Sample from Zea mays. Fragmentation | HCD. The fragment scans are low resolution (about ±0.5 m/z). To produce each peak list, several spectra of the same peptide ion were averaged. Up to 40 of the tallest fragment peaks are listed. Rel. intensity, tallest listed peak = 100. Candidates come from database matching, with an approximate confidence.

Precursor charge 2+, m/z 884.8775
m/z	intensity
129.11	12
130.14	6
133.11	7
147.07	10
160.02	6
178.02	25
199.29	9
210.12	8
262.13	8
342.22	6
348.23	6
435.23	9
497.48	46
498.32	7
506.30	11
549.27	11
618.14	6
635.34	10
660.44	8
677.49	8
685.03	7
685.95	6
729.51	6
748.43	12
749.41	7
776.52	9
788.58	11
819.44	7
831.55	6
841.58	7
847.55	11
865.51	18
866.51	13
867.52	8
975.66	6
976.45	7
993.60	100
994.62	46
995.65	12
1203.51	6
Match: ILDC[+57.0215]NDDM[+15.9949]VQNSSNK, probability 99%
Modified residues: carbamidomethylation on C4 and oxidation on M8 | Chemical formula: C68H113N21O30S2 | Calculated mass: 1767.7404 Da | Share of listed intensity explained: 48% | Bonds covered: 7 of 14 | Order not shown by the fragments: I1-D3, C4-M8, S13-N14
Ion assignments: y1-H2O = 129.11; y1 = 147.07; a2 = 199.29; b3 = 342.22; y3 = 348.23; y4 = 435.23; y5 = 549.27; y6-NH3 = 660.44; y6 = 677.49; y7 = 776.52; y14-H2O++ = 819.44; b8-NH3 = 976.45; b8 = 993.60; b8 iso1 = 994.62; b10-NH3 = 1203.51